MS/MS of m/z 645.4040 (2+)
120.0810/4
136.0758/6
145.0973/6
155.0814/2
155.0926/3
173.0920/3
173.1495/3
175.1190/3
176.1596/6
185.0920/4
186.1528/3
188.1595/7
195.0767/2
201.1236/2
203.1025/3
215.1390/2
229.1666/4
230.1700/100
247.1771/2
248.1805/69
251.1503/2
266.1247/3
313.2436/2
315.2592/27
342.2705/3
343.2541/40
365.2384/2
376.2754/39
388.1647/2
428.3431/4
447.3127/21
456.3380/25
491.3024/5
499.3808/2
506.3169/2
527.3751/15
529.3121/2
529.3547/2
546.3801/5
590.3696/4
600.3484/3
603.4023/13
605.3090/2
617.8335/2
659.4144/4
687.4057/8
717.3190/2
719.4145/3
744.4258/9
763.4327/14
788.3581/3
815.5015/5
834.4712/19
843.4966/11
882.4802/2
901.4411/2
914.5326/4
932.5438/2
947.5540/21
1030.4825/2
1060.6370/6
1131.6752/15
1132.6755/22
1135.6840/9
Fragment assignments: tag ion (230.1700); a1 (315.2592); b1 (343.2541); y1 (376.2754); int AC[+57.0215]GV (388.1647); a2 (428.3431); y2 (447.3127); b2 (456.3380); a3 (499.3808); b3 (527.3751); y3-NH3 (529.3547); y3 (546.3801); y4 (603.4023); a4 (659.4144); b4 (687.4057); b5 (744.4258); y5 (763.4327); a6 (815.5015); y6 (834.4712); b6 (843.4966); b7 (914.5326); y7 (947.5540)
Candidate peptides:
* [+229.1629]-ILAC[+57.0215]GVAK[+229.1629] (99%)
Molecular formula: C52[13C]8H106N12[15N]2O14S
Calculated monoisotopic mass: 1288.7943 Da
Error: -0.6 ppm
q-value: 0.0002
Species: Homo sapiens
Precursor neutral mass: 1288.793 Da
Order taken from the database: none

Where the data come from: Organism of origin: Homo sapiens. The digest was prepared with trypsin. MS instrument: Q Exactive | fragmentation: HCD.